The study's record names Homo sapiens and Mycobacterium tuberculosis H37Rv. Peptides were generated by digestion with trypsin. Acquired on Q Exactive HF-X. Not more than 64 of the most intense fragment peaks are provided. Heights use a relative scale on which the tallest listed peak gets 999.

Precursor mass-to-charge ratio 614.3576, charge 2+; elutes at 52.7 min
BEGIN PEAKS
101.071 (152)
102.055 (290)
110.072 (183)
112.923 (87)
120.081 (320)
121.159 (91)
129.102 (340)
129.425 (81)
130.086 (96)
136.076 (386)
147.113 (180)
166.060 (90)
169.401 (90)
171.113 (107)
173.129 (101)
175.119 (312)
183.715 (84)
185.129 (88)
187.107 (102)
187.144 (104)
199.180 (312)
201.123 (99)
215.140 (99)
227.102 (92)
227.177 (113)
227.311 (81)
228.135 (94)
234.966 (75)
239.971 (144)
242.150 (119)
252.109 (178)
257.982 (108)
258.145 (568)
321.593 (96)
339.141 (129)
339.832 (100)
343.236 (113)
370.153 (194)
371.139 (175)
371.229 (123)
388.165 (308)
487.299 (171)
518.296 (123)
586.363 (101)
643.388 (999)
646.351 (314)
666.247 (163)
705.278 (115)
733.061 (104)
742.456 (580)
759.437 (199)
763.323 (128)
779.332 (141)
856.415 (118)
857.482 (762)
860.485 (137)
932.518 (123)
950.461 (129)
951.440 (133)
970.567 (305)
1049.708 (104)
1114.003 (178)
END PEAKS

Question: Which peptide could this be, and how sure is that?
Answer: SGLLDVGVIQAR (0.99)

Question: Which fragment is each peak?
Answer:
643.388 → y6+
857.482 → y8+
742.456 → y7+
258.145 → b3+
175.119 → y1+
970.567 → y9+
487.299 → y4+
101.071 → imm. Q
371.229 → b4+
343.236 → a4+
586.363 → y5+